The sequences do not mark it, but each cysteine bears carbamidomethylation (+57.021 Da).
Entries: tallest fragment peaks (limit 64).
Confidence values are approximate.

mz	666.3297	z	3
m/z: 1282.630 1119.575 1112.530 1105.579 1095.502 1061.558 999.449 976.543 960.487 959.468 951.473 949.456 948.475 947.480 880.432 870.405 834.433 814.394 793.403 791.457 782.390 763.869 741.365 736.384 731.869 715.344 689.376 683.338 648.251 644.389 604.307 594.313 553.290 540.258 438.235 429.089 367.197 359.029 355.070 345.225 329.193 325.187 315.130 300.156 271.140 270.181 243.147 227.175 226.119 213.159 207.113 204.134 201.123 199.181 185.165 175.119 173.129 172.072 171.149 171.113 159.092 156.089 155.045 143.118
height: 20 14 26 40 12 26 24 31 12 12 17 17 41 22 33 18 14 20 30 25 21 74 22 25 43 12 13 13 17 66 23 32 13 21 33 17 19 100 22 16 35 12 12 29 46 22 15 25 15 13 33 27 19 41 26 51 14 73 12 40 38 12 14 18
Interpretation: GNVVTPM(ox)GLLEEHGSDAVR, probability 99%
PTMs: oxidation on M7; Chemical formula: C83H137N25O30S; Theoretical neutral mass: 1995.9684 Da; Matched intensity: 31%; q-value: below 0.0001; Neutral mass: 1995.967 Da; Residues the ladder does not order: G1-N2, P6-M7, G8-L9, G14-D16, A17-V18
Annotation:
155.045,b2-NH3+
172.072,b2+
175.119,y1+
243.147,a3+
271.140,b3+
345.225,y3+
604.307,y6+
715.344,b7+
731.869,y14-CH4SO++
741.365,y7+
763.869,y14++
782.390,y15-CH4SO++
814.394,y15++
870.405,y8+
999.449,y9+
1095.502,y10-NH3+
1112.530,y10+
1282.630,y12+

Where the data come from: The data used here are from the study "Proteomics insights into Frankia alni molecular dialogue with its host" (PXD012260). The sample analysed here came from Frankia alni ACN14a. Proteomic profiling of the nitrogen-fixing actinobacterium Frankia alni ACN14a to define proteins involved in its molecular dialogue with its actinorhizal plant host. Sample conditions: strain: ACN14a. The sample was digested using trypsin. The data come from Q Exactive.